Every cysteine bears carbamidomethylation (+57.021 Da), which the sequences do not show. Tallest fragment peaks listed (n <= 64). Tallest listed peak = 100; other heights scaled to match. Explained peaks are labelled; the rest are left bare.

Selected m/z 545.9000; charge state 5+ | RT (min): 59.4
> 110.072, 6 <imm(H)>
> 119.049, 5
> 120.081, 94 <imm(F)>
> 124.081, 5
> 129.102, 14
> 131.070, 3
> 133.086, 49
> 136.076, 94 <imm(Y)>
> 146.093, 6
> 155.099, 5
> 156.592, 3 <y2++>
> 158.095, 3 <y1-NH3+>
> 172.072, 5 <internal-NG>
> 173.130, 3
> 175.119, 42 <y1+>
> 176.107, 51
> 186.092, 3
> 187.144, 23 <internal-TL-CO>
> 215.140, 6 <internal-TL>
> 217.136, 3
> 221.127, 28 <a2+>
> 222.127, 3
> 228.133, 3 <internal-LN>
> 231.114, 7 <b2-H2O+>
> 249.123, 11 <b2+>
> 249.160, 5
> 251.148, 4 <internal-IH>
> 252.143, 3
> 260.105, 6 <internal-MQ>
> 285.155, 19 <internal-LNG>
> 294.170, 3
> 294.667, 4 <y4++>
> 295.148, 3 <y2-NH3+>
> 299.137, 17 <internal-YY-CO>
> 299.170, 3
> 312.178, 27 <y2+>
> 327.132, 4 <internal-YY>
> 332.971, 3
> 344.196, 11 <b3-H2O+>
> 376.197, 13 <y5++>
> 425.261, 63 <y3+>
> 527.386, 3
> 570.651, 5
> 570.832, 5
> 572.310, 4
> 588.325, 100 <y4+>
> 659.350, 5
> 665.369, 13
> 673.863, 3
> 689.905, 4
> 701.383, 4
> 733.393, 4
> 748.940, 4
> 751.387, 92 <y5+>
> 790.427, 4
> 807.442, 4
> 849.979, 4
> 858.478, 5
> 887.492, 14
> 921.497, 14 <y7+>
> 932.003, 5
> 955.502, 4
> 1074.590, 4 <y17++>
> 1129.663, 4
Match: FTLSEIKRVMQMLLNGLYYIHR
Match confidence: very likely, 90%
Modifications: none
Molecular formula: C125H201N33O31S2
Calculated mass: 2724.4608 Da
Explained intensity: 73%
Bond coverage: 8 of 21
Protein match: Cyclin-dependent kinase 9 (CDK9, P50750)
Species: Homo sapiens
Measured neutral mass: 2724.464 Da

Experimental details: Origin (species): Homo sapiens. Proteins were subjected to digestion with trypsin. Peptide fragmentation: HCD.